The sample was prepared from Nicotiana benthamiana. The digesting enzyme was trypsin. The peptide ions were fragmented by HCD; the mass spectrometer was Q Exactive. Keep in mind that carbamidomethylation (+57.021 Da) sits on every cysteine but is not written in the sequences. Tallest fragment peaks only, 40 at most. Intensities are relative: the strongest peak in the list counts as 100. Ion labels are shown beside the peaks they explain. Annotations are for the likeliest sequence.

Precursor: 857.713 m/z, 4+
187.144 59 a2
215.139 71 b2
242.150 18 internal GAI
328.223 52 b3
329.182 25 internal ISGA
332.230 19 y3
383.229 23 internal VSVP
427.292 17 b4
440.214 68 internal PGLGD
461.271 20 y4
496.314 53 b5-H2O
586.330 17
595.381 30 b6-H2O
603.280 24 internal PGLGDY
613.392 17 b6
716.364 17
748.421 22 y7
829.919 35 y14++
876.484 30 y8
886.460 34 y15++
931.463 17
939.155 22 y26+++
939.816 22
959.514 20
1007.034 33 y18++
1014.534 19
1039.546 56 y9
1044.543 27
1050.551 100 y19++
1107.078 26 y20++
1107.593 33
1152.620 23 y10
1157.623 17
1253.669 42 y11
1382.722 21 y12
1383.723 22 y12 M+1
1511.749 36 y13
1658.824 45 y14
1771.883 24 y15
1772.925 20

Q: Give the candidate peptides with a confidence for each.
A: TLLVSVPGLGDYISGAILFEETLYQSTVEGKK
Match probability: 0.99
Lower-ranked matches: none

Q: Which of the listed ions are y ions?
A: y3, y4, y7, y8, y9, y10, y11, y12, y13, y14, y15, y18, y19, y20 and y26.

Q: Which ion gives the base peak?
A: The signal at m/z 1050.551 corresponds to y19++, namely the last 19 residues (SGAILFEETLYQSTVEGKK), charge 2+.